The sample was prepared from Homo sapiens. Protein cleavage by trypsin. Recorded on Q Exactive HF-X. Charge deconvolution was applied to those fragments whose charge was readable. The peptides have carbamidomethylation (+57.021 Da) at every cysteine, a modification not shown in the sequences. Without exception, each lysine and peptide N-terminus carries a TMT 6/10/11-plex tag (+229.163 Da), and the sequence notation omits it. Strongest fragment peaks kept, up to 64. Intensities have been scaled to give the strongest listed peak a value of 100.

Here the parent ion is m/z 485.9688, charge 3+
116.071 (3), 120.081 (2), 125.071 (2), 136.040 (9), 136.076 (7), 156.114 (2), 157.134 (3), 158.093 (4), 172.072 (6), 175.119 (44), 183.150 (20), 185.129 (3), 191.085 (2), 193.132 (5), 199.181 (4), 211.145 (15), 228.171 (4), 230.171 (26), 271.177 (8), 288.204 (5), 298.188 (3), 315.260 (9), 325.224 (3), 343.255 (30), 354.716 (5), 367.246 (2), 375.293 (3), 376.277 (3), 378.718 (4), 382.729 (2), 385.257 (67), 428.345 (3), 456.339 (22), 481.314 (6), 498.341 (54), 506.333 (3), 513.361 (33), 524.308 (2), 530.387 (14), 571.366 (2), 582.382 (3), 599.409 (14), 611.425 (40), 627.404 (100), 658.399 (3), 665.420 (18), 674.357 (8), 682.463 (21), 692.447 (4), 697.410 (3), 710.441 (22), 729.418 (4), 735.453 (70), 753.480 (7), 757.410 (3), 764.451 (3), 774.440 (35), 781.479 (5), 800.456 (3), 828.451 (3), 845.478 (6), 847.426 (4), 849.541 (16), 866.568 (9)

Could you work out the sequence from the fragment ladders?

Precursor m/z 485.9688, charge 3+, neutral mass 1454.885 Da.

y-ion ladder, read starting at the C-terminus, from H2O plus a proton (19.018):
y1 175.119: +156.101 = R
y2 288.204: +113.085 = L/I
y3 385.257: +97.053 = P
y4 498.341: +113.084 = L/I
y5 611.425: +113.084 = L/I
y6 682.463: +71.038 = A
Subtracting the last y ion from MH+: 773.43 = a gap, not read here

In the b series, reading runs from the N-terminus and begins at a proton (1.007):
b1 343.255: +342.248 = L/I with the terminal +229.16
b2 456.339: +113.084 = L/I
b3 513.361: +57.022 = G
b4 627.404: +114.043 = N
b5 774.440: +147.036 = M(+15.99)
b6 845.478: +71.038 = A

The sequence assigned to this spectrum is LIGNM[+15.9949]ALLPIR, and its computed mass is 1454.885 Da. These steps cannot tell L from I.

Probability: 99%
Annotated peaks: 157.134 -> AL-CO internal | 158.093 -> y1-NH3 | 172.072 -> GN internal | 175.119 -> y1 | 183.150 -> LP-CO internal | 185.129 -> AL internal | 193.132 -> y3++ | 211.145 -> LP internal | 230.171 -> whole tag | 271.177 -> y2-NH3 | 288.204 -> y2 | 315.260 -> a1 | 343.255 -> b1 | 367.246 -> y3-H2O | 385.257 -> y3 | 428.345 -> a2 | 456.339 -> b2 | 481.314 -> y4-NH3 | 498.341 -> y4 | 513.361 -> b3 | 599.409 -> a4 | 611.425 -> y5 | 627.404 -> b4 | 682.463 -> y6 | 710.441 -> b5-CH4SO | 757.410 -> b5-NH3 | 774.440 -> b5 | 781.479 -> b6-CH4SO | 828.451 -> b6-NH3 | 845.478 -> b6